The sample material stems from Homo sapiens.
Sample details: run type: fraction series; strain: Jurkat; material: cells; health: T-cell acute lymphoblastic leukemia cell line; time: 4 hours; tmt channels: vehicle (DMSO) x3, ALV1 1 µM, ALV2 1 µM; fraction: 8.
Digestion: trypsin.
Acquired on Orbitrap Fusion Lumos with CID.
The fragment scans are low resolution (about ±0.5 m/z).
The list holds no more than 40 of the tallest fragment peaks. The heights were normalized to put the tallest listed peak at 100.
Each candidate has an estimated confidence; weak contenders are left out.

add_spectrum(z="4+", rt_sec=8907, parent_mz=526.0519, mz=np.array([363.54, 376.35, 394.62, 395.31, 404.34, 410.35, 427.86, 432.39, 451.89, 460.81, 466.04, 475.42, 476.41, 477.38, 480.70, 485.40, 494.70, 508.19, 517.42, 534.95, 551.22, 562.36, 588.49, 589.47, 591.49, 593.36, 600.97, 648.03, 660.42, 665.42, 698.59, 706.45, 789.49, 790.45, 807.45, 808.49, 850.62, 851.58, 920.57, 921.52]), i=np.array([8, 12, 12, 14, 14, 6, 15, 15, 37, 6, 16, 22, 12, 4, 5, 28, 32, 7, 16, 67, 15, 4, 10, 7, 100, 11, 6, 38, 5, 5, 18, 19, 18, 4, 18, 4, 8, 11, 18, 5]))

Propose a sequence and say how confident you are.
[+229.1629]-FTDITLIVDGHHFK[+229.1629]
Confidence: 0.99

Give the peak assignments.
{"376.35": "y1", "394.62": "y8^3", "427.86": "y5^2", "432.39": "y9^3", "466.04": "y10^3", "485.40": "y6^2", "517.42": "b7^2", "534.95": "y7^2", "591.49": "y8^2", "593.36": "b3", "648.03": "y9^2", "660.42": "y3", "698.59": "y10^2", "706.45": "b4", "789.49": "b5-H2O", "790.45": "b5-H2O+i", "807.45": "b5", "808.49": "b5+i", "920.57": "b6", "921.52": "b6+i"}

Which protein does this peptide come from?
Zinc finger protein 131 (ZNF131, P52739), residues 33 to 46.

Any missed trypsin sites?
No missed cleavages.

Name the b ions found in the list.
b3, b4, b5, b6 and b7.

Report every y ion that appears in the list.
y1, y3, y5, y6, y7, y8, y9 and y10.